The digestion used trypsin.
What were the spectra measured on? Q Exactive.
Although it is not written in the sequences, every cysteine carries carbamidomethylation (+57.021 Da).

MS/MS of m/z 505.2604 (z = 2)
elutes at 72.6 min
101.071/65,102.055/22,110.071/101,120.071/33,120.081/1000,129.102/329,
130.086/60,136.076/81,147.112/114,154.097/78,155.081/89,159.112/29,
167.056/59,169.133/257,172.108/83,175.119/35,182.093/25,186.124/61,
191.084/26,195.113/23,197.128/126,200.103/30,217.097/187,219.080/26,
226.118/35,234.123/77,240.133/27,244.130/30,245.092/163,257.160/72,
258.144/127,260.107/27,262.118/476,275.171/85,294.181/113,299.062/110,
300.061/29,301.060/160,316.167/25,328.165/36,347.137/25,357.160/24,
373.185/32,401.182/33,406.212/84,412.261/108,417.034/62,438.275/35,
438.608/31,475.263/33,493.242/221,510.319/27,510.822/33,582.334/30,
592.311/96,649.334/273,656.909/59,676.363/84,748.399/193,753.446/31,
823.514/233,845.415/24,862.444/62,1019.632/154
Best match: FNVGVSMQK
Assignment confidence: very high
Elemental formula: C44H72N12O13S
Matched intensity: 58%
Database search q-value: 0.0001
Peak assignments:
147.11 y1
275.17 y2
406.21 y3
493.24 y4
592.31 y5
649.33 y6
748.40 y7
862.44 y8
262.12 b2
129.10 y1-18
130.09 y1-17
257.16 y2-18
258.14 y2-17
316.17 y6-18^2
845.42 y8-17
245.09 b2-17
401.18 b4-17
234.12 a2
191.08 SM-28 internal
219.08 SM internal
226.12 GVS-18 internal
244.13 GVS internal
260.11 MQ internal
347.14 SMQ internal
101.07 Q immonium
120.08 F immonium